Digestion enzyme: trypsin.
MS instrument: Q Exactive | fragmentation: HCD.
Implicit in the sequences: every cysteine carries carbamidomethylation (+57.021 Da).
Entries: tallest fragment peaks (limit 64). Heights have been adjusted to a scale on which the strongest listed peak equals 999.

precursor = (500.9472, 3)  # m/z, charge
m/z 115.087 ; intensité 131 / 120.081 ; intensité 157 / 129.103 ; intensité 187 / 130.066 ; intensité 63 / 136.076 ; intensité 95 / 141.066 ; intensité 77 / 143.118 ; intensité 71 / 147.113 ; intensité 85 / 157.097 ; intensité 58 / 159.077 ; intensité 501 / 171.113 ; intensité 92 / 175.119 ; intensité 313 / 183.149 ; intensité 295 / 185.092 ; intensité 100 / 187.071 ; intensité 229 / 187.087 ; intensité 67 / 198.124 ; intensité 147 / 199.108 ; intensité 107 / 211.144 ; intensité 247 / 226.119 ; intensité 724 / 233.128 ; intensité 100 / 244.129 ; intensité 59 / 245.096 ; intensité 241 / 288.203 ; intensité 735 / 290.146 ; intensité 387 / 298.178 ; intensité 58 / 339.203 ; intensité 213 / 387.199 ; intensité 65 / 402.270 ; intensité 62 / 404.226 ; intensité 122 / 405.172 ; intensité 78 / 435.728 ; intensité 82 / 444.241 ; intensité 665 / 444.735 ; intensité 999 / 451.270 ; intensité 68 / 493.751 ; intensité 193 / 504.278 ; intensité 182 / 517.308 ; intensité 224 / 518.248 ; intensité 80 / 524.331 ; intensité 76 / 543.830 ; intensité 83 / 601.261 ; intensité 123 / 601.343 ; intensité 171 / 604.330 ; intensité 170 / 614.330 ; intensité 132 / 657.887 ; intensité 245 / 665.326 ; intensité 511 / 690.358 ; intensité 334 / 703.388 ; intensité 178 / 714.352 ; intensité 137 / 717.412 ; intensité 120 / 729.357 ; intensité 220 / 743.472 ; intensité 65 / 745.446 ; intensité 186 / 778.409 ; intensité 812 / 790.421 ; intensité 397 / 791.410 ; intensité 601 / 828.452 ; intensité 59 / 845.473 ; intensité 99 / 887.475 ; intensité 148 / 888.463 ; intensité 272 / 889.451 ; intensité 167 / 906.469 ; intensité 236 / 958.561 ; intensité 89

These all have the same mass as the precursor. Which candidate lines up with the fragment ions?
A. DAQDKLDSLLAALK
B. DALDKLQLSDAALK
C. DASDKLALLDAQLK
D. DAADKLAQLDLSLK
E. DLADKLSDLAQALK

Best fit: B
Matched ions (b and y): 5 for A, 10 for B, 3 for C, 3 for D and 5 for E.

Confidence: 99%
Ion assignments:
y1-H2O: 129.10
y1: 147.11
a2: 159.08
b2: 187.07
y4: 402.27
y10^2: 543.83
y11^2: 601.34
y6: 604.33
y12^2: 657.89
y7: 717.41
y8-NH3: 828.45
y8: 845.47
y9: 958.56
Probably co-isolated: LPSWLTQR (2+, m/z 500.78): y1 175.12, b2 211.14, b3 298.18, y3 404.23, y4 517.31, y5 703.39, y6 790.42, y7 887.48